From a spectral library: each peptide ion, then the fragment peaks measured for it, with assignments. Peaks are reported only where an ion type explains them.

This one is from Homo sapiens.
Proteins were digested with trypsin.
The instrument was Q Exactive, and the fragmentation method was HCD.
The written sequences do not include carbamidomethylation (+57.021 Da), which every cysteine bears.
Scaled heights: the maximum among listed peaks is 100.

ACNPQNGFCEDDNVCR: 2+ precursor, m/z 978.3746
1385.508	100 = y11
1271.469	77 = y10
1067.387	59 = y8
1610.633	53 = y13
805.817	45 = y13^2
797.306	39 = y13-NH3^2
548.259	38 = y4
1214.473	30 = y9
663.288	20 = y5
232.074	19 = b2
907.351	18 = y7
340.162	18 = int(NPQ)
889.340	13 = y7-H2O
175.118	12 = y1
554.205	12 = b5-NH3
346.115	11 = b3
Confidence: near certain